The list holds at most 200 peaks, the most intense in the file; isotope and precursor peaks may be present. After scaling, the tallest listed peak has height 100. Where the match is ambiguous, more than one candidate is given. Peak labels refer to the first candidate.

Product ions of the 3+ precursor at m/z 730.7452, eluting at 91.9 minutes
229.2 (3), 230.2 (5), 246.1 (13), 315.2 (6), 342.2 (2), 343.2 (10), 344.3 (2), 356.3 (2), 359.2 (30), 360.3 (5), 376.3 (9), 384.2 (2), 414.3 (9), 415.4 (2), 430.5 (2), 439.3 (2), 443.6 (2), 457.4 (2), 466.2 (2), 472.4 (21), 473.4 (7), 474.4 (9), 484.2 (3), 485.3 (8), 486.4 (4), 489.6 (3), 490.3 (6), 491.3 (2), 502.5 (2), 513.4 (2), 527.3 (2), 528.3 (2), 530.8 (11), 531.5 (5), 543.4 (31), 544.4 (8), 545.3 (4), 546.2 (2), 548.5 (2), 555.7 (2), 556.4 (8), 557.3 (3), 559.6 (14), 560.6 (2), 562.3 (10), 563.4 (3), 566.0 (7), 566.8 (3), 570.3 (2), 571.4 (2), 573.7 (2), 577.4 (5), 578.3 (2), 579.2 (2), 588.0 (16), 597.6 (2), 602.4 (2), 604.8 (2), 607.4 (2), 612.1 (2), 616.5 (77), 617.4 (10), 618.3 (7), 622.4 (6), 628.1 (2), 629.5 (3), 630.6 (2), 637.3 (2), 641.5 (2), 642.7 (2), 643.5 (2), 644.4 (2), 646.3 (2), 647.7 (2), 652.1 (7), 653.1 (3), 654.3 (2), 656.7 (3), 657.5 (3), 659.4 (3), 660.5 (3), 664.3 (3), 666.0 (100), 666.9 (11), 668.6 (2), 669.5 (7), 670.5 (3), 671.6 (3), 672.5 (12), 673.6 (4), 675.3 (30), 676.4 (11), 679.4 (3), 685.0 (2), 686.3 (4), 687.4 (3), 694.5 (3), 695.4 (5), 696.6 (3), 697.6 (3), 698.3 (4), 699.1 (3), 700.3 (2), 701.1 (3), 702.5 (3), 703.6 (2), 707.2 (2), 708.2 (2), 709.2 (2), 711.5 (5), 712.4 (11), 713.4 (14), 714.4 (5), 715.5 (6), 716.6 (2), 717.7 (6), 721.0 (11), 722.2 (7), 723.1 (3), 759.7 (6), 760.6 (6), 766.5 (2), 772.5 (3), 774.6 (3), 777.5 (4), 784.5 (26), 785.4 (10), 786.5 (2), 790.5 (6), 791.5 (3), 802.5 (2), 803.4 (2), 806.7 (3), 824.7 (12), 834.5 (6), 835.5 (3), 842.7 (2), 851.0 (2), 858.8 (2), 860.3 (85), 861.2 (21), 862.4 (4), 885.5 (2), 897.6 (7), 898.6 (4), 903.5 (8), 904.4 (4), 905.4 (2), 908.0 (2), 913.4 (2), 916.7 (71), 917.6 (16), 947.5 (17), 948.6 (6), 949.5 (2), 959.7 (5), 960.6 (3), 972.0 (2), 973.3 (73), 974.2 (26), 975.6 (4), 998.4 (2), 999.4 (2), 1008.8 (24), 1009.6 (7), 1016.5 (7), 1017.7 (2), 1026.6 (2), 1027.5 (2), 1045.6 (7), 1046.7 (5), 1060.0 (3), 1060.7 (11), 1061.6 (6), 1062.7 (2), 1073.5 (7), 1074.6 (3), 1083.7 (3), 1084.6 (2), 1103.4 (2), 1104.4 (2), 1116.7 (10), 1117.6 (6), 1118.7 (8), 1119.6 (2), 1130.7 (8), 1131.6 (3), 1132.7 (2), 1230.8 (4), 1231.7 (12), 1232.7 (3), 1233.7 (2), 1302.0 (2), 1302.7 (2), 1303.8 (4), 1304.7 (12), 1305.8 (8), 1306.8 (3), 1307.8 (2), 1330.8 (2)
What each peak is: y2 at 246.1; y3 at 359.2; y3 isotope at 360.3; y4 at 472.4; y4 isotope at 473.4; b7++ at 474.4; b2 at 490.3; b2 isotope at 491.3; y5 at 543.4; y5 isotope at 544.4; b9++ at 559.6; b3 at 577.4; b3 isotope at 578.3; b10++ at 588.0; b11++ at 616.5; b4 at 664.3; b12++ at 666.0; y6 at 672.5; y6 isotope at 673.6; y7-H2O at 711.5; y7-NH3 at 712.4; b5 at 777.5; b15++ at 824.7; b6 at 834.5; b6 isotope at 835.5; b16++ or y8 at 860.3; b17++ at 916.7; b7 at 947.5; b7 isotope at 948.6; b18++ at 973.3; b19++ at 1008.8; y10 at 1016.5; y10 isotope at 1017.7; b8 at 1060.7; b8 isotope at 1061.6; y11 at 1073.5; y11 isotope at 1074.6; y12 at 1130.7; y12 isotope at 1131.6; b11 at 1231.7; b11 isotope at 1232.7; b12 at 1330.8
Assignment: (+229.16)-M(+15.99)ISSLGIIGGGVMGEALLAR, firm, 99%
Theoretical neutral mass: 2189.2115 Da | Precursor mass error: +1.0 ppm | Share of listed intensity explained: 52% | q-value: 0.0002 | Precursor neutral mass: 2189.214 Da

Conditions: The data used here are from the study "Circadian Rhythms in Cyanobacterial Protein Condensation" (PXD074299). Source species: Synechococcus elongatus PCC 7942 = FACHB-805. The sample: strain: PCC 7942; time: dusk; extract: insoluble pellet fraction. The peptides result from digestion with trypsin. Instrument used: Orbitrap Fusion Lumos. Fragmentation used: CID. The fragment scans are low resolution (about ±0.5 m/z).